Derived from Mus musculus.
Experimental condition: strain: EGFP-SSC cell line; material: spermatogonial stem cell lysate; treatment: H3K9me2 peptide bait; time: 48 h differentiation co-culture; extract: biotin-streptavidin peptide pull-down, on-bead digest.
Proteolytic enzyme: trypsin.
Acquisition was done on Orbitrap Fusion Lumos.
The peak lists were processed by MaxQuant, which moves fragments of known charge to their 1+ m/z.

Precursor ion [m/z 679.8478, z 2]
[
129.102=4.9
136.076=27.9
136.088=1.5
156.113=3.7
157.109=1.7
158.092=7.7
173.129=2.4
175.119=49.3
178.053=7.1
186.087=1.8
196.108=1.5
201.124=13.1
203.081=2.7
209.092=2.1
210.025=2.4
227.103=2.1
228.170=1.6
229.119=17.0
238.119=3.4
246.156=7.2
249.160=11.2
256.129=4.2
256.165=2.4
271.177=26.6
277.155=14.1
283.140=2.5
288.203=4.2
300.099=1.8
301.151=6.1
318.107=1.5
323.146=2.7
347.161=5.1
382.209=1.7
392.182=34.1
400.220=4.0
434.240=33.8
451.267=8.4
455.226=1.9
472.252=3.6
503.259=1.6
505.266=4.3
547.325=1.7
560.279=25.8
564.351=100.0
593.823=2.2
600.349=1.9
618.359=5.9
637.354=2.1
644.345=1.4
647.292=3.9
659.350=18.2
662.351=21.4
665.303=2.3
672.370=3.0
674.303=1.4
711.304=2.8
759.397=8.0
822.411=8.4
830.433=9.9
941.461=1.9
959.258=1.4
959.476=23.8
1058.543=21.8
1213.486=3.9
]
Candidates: {"(+57.02)-DKVEASSLPEAR": "80%", "D(+57.02)KVEASSLPEAR": "10%"}
The peaks do not settle the modification site.
Annotated peaks for the leading candidate:
m/z 157.109: y1-H2O
m/z 158.092: y1-NH3
m/z 175.119: y1
m/z 246.156: y2
m/z 283.140: b2-H2O
m/z 301.151: b2
m/z 382.209: b3-H2O
m/z 400.220: b3
m/z 455.226: y4-NH3
m/z 472.252: y4
m/z 593.823: y11++
m/z 672.370: y6
m/z 759.397: y7
m/z 830.433: y8
m/z 941.461: y9-H2O
m/z 959.476: y9
m/z 1058.543: y10